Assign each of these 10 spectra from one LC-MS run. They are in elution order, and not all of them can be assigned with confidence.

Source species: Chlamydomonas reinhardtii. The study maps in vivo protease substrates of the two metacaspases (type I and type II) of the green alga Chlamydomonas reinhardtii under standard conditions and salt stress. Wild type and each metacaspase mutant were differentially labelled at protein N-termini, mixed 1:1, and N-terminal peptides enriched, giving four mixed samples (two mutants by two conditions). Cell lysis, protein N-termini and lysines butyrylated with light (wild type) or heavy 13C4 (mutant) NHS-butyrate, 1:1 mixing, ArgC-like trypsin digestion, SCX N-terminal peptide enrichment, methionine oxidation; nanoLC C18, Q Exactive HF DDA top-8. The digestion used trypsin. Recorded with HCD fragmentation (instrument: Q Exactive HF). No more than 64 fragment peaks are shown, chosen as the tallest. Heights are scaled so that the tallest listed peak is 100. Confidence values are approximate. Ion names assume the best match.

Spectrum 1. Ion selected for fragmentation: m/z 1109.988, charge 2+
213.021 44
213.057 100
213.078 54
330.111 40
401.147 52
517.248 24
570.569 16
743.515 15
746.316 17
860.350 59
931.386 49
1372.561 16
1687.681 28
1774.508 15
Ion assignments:
517.248	y7
746.316	y10
860.350	y12
931.386	y13
1372.561	y20
1687.681	y25
330.111	b3-NH3
401.147	b4-NH3
Rank 1: QM[+15.9949]AALGSGGGGGGGGGVAGGGGDGGGGGGR as its M+1 isotope (confidence 50%) or Q[+0.9840]M[+15.9949]AALGSGGGGGGGGGVAGGGGDGGGGGGR (confidence 10%)
Deamidation and a 13C precursor both add about 1 Da.

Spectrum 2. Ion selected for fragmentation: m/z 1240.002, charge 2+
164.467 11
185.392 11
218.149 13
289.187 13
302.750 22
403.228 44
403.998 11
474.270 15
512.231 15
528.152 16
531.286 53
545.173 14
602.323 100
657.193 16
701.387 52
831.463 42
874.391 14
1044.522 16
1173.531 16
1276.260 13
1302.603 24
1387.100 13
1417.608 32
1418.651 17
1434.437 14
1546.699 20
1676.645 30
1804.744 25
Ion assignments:
218.149	y2
289.187	y3
474.270	y5
531.286	y6
602.323	y7
701.387	y8
1044.522	y11
1302.603	y13
1417.608	y14
1546.699	y15
1804.744	y17
545.173	b5
1434.437	b12
528.152	b5-NH3
657.193	b6-NH3
Rank 1: ADNDEEEEEDEEDEVVAGGQAAK as its M+1 isotope (confidence 95%)

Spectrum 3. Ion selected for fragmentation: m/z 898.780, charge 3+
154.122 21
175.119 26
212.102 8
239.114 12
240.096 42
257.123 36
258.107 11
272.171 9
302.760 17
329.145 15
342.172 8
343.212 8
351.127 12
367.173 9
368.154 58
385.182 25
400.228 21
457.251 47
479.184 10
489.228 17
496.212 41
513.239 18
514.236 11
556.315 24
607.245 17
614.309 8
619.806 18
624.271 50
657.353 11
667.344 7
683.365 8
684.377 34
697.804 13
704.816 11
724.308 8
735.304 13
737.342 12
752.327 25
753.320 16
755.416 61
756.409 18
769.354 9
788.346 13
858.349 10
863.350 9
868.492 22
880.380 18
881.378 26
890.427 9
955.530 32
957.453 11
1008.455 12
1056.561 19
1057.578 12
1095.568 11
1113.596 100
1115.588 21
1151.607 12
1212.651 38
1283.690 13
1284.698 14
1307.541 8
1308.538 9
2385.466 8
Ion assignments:
175.119	y1
343.212	y3
400.228	y4
457.251	y5
556.315	y6
684.377	y7
755.416	y8
868.492	y9
955.530	y10
1056.561	y11
1113.596	y12
1212.651	y13
1283.690	y14
257.123	b2
385.182	b3
513.239	b4
769.354	b6
667.344	y7-NH3
239.114	b2-H2O
240.096	b2-NH3
367.173	b3-H2O
368.154	b3-NH3
496.212	b4-NH3
624.271	b5-NH3
752.327	b6-NH3
880.380	b7-NH3
1008.455	b8-NH3
212.102	GGP internal
258.107	QE internal
329.145	QEA internal
881.378	b7-NH3 isotope
1284.698	y14 isotope
Rank 1: QQQQQQQQQQEAVGTSLAQVGGPAR as its M+1 isotope (confidence 35%) or QQQQQQQ[+0.9840]QQQEAVGTSLAQVGGPAR (confidence 30%) or QQQQQQ[+0.9840]QQQQEAVGTSLAQVGGPAR (confidence 10%) or QQQQQ[+0.9840]QQQQQEAVGTSLAQVGGPAR (confidence 5%)
Deamidation and a 13C precursor both add about 1 Da.

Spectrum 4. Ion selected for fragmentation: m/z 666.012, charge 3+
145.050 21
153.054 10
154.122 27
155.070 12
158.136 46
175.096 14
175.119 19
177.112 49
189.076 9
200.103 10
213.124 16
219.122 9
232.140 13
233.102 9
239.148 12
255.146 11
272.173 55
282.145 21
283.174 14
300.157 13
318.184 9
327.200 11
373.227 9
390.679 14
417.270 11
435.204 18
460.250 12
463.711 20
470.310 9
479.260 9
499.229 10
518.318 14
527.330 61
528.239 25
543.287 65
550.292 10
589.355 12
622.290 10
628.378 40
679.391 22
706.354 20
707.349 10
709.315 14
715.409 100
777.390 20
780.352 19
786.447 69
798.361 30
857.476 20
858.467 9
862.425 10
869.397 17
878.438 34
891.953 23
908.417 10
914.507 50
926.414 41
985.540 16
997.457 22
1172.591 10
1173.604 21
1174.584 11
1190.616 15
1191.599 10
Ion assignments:
175.119	y1
232.140	y2
914.507	y11
985.540	y12
891.953	y23++
798.361	b10
869.397	b11
780.352	b10-H2O
Rank 1: [+43.0058]-AVAEAAGGAGAAAAAAAAAKAGAGR (confidence 25%) or RAAAAAAAAAAAGGMAAAGRDPR (confidence 10%)
The fragments do not clearly separate these candidates.

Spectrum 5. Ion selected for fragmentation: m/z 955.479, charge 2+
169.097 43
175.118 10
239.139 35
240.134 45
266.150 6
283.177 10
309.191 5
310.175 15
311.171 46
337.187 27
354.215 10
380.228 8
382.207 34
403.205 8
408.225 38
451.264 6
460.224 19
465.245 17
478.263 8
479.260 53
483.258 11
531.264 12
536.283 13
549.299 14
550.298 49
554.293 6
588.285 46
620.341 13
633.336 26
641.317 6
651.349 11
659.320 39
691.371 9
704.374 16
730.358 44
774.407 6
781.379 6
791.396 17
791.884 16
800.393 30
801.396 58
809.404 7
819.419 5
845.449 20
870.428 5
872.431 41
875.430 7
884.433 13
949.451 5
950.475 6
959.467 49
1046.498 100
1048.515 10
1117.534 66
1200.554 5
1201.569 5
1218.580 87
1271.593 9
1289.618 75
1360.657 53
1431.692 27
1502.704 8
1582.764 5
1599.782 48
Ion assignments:
175.118	y1
403.205	y4
460.224	y5
531.264	y6
588.285	y7
659.320	y8
730.358	y9
801.396	y10
872.431	y11
959.467	y12
1046.498	y13
1117.534	y14
1218.580	y15
1289.618	y16
1360.657	y17
1431.692	y18
1599.782	y20
800.393	y20++
884.433	y22++
240.134	b3
311.171	b4
408.225	b5
479.260	b6
550.298	b7
1271.593	y16-H2O
1582.764	y20-NH3
791.396	y20-H2O++
791.884	y20-NH3++
875.430	y22-H2O++
283.177	a4
380.228	a5
451.264	a6
169.097	AP internal
266.150	PAP internal
337.187	APAP internal
382.207	PAAAA internal
483.258	PAAAAT internal
Rank 1: AAPAPAAAATASSAAAAGAGGGNR (confidence 99%)

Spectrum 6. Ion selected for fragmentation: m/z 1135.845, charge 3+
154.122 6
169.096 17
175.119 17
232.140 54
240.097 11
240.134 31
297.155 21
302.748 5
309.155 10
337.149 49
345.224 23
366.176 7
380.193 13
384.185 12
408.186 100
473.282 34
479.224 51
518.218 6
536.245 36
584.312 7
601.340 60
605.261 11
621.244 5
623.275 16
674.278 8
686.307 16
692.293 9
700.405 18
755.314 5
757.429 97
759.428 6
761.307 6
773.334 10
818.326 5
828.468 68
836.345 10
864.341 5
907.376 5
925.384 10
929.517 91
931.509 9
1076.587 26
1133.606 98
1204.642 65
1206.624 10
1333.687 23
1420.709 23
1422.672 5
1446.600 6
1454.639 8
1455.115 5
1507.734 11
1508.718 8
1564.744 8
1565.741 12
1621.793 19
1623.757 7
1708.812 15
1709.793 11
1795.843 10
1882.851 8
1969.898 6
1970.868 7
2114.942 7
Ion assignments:
175.119	y1
232.140	y2
345.224	y3
473.282	y4
601.340	y5
700.405	y6
757.429	y7
828.468	y8
929.517	y9
1076.587	y10
1133.606	y11
1204.642	y12
1333.687	y13
1420.709	y14
1507.734	y15
1564.744	y16
1621.793	y17
1708.812	y18
1795.843	y19
1969.898	y21
1454.639	y33++
584.312	y5-NH3
240.097	b2-NH3
337.149	b3-NH3
408.186	b4-NH3
479.224	b5-NH3
536.245	b6-NH3
623.275	b7-NH3
925.384	b11-NH3
169.096	PA internal
240.134	PAA internal
297.155	QPA internal
384.185	PAAGS internal
1565.741	y16 isotope
Rank 1: QQPAAGSSSGASSSSGSSSSSGGSSEAGFTAGVQQLGR as its M+2 isotope (confidence 98%)

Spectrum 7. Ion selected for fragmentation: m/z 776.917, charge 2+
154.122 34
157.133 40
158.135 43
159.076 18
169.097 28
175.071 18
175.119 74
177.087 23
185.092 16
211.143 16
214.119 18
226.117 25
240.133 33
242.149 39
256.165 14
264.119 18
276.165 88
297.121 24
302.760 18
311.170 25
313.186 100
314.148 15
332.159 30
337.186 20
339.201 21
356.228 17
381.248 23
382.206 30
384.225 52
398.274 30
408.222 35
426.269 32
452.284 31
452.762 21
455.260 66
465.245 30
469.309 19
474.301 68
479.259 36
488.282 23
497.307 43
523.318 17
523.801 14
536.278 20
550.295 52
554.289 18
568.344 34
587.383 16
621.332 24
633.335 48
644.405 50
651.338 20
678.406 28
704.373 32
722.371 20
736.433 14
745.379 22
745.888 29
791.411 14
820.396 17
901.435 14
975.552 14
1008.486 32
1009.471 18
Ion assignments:
177.087	y2
264.119	y3
256.165	b3
313.186	b4
426.269	b5
497.307	b6
568.344	b7
736.433	b9
975.552	b12
159.076	y2-H2O
398.274	a5
469.309	a6
Rank 1: AAIGLAAPAPAAAATASSA (confidence 99%)

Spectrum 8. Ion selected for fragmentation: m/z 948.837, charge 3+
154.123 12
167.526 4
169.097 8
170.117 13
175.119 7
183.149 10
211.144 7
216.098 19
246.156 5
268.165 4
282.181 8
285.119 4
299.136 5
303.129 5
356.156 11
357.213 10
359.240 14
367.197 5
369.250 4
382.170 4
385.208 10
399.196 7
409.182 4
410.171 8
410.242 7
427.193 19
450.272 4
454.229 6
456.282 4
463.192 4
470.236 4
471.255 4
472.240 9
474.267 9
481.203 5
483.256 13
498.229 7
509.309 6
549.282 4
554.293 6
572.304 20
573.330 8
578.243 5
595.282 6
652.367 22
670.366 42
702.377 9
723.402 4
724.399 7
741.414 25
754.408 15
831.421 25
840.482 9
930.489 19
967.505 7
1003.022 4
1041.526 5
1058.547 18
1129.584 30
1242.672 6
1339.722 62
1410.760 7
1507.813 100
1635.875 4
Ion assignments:
175.119	y1
1058.547	y10
1129.584	y11
1242.672	y12
1339.722	y13
670.366	y13++
1410.760	y14
1507.813	y15
754.408	y15++
1041.526	y10-NH3
282.181	API internal
367.197	PPAT internal
450.272	PAPIA internal
Rank 1: SPPAPASAPPPPPATPAPIATPADLDASLR as its M+1 isotope (confidence 55%)

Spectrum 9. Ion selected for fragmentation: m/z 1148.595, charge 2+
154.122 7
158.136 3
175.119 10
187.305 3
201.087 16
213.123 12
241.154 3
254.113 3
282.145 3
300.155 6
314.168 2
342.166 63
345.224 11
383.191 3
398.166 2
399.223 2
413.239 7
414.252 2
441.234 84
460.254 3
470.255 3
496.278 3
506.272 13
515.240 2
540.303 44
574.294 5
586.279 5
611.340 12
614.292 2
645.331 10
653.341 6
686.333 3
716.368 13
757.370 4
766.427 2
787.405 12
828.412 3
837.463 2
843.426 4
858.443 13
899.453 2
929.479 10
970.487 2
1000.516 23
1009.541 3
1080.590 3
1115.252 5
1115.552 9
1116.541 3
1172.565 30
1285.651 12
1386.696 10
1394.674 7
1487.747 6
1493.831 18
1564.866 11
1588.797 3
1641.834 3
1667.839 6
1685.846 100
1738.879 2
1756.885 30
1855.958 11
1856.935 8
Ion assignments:
175.119	y1
574.294	y6
645.331	y7
716.368	y8
787.405	y9
858.443	y10
929.479	y11
1000.516	y12
515.240	b6
586.279	b7
Rank 1: VEGAASAAAAAAAAAAAAAAAAAAAAEGR (confidence 90%)

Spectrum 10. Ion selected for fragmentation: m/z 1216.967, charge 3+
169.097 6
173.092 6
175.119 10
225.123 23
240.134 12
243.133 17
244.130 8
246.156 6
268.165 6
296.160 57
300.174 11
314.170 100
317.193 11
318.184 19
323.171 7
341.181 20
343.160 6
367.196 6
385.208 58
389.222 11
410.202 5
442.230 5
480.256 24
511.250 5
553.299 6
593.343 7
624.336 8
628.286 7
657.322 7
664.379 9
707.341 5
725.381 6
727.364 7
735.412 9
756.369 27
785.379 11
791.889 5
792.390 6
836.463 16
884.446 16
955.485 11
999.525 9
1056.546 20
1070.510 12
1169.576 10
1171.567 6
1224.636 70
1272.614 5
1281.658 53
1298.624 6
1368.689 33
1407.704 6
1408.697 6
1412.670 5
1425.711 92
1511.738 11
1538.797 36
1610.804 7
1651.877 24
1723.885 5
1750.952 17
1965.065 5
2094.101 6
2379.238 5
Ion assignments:
175.119	y1
246.156	y2
317.193	y3
1425.711	b16
1407.704	b16-H2O
1408.697	b16-H2O isotope
Rank 1: ADADAAVARGDKAAAAAAEAEAAGLDAELTAAAPLVAAAR as its M+1 isotope (confidence 25%) or RINITKLSGPDGAITSNSSSSPGASAPGPIAAPLTWR as its M+1 isotope (confidence 5%)
The fragments do not clearly separate these candidates.